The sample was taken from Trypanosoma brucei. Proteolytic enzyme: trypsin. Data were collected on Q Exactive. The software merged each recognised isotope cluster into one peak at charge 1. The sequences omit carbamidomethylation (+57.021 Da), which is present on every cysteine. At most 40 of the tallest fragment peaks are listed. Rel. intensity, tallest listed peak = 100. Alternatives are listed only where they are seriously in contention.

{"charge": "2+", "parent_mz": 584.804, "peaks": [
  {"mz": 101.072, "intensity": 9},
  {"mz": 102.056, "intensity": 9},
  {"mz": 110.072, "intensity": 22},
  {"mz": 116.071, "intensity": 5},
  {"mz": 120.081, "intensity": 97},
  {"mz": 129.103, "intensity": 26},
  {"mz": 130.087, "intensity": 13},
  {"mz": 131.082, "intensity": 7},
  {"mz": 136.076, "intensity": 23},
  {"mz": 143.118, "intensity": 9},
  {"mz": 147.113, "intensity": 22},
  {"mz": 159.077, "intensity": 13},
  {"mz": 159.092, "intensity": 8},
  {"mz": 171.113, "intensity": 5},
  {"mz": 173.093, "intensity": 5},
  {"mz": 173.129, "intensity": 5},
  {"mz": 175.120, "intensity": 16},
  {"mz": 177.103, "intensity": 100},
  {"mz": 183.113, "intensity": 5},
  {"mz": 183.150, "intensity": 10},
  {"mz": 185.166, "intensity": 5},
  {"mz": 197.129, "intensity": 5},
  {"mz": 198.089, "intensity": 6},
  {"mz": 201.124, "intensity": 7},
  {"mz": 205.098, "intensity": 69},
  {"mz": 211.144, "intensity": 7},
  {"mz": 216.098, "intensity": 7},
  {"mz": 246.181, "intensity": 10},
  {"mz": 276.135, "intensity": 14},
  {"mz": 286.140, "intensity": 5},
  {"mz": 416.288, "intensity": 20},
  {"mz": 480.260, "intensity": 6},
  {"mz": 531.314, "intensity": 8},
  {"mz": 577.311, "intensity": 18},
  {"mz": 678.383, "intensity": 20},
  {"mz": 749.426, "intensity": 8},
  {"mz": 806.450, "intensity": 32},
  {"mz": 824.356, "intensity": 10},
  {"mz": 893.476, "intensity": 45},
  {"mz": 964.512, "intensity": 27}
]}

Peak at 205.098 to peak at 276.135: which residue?
The spacing of 71.037 matches alanine (A), whose residue mass is 71.037.

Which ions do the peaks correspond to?
147.113 y1, 246.181 y2, 416.288 y4, 531.314 y5, 678.383 y6, 749.426 y7, 806.450 y8, 893.476 y9, 964.512 y10, 205.098 b2, 276.135 b3, 129.103 y1-H2O, 130.087 y1-NH3, 177.103 a2, 131.082 internal-AS-CO, 143.118 internal-GL-CO, 159.077 internal-AS, 171.113 internal-GL, 198.089 internal-ASG-H2O, 216.098 internal-ASG, 286.140 internal-DGL, 120.081 immonium F

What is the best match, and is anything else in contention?
GFASGAFDGLVK (99%)

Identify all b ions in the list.
b2 and b3.